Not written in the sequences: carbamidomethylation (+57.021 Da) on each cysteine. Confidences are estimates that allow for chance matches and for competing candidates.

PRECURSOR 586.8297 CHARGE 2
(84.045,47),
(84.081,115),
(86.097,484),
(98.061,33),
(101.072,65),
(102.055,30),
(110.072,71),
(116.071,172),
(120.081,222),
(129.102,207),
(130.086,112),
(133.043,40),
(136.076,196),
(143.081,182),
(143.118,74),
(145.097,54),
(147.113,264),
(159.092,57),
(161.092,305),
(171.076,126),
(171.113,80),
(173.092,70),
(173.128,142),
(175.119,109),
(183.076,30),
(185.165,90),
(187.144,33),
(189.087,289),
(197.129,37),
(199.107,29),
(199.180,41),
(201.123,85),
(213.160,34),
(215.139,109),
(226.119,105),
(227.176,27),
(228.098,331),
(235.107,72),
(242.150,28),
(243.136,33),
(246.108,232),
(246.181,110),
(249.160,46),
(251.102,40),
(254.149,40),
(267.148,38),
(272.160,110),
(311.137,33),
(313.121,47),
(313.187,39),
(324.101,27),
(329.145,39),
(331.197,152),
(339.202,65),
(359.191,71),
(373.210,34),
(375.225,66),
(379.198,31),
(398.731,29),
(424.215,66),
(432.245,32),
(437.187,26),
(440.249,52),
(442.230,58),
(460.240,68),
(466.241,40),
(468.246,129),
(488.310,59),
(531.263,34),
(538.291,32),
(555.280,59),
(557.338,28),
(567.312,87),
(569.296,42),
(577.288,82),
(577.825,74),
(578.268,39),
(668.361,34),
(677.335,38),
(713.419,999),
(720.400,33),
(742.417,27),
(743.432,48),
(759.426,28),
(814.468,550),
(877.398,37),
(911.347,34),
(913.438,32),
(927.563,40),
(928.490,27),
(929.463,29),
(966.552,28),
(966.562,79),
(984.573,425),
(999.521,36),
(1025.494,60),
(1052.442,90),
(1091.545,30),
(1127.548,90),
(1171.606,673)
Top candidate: STGLTPQIEVK
Confidence: 99%
Lower-ranked matches: nothing close
Formula: C51H89N13O18
Calculated monoisotopic mass: 1171.6449 Da
Mass error: -0.0 ppm
Measured neutral mass: 1171.645 Da
Assignments: 84.045 (immonium E-H2O), 84.081 (immonium K-NH3), 86.097 (immonium L/I), 101.072 (immonium Q), 102.055 (immonium E), 129.102 (y1-H2O), 130.086 (y1-NH3), 143.118 (int GL-CO), 147.113 (y1), 161.092 (a2), 171.076 (b2-H2O), 171.113 (int GL), 187.144 (int LT-CO), 189.087 (b2), 197.129 (int LT-H2O), 199.107 (int TP), 215.139 (int LT), 226.119 (int PQ), 228.098 (b3-H2O), 242.150 (int QI), 243.136 (int IE), 246.108 (b3), 246.181 (y2), 254.149 (int TGL-H2O), 272.160 (int TGL), 331.197 (a4), 339.202 (int PQI), 359.191 (b4), 373.210 (int TGLT), 375.225 (y3), 398.731 (y7-H2O^2), 432.245 (a5), 440.249 (int LTPQ), 442.230 (b5-H2O), 460.240 (b5), 468.246 (int PQIE), 488.310 (y4), 567.312 (int PQIEV), 577.825 (parent-H2O^2), 713.419 (y6), 814.468 (y7), 966.562 (y9-H2O), 984.573 (y9)

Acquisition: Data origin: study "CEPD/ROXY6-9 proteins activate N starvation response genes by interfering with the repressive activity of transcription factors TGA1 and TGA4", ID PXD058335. Source species: Arabidopsis thaliana. Sample details: strain: Col-0; material: root; treatment: biotin 150 µM, 1 h; extract: streptavidin pull-down of biotinylated proteins. Digestion was done with trypsin. MS instrument: Q Exactive HF. The peak lists were processed by MaxQuant, which moves fragments of known charge to their 1+ m/z.